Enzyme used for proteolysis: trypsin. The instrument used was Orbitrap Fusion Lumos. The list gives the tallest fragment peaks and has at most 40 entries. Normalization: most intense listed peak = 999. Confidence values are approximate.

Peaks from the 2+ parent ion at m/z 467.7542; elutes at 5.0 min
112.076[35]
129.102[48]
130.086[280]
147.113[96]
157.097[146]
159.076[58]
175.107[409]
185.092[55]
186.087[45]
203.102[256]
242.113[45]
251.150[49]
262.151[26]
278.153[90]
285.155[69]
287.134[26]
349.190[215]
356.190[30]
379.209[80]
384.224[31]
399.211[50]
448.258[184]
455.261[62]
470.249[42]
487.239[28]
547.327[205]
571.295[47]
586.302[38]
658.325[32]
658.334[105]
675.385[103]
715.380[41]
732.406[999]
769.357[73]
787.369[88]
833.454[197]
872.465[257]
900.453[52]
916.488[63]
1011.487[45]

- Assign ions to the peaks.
  129.102 y1-18; 130.086 y1-17; 147.113 y1; 159.076 int. TG; 175.107 a2; 185.092 b2-18; 186.087 int. GQ; 203.102 b2; 242.113 b3-18; 278.153 y2; 285.155 int. GQV; 287.134 int. TGQ; 349.190 y3; 384.224 int. GQVV; 448.258 y4; 547.327 y5; 675.385 y6; 715.380 y7-17; 732.406 y7; 833.454 y8

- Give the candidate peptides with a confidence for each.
  TTGQVVAMK (secure)

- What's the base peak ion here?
  Peak m/z 732.406 -> y7: the last 7 residues (GQVVAMK), charge 1+.

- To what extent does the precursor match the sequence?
  With a calculated m/z of 467.7550, the error comes to -1.6 ppm.

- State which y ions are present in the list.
  y1, y2, y3, y4, y5, y6, y7 and y8.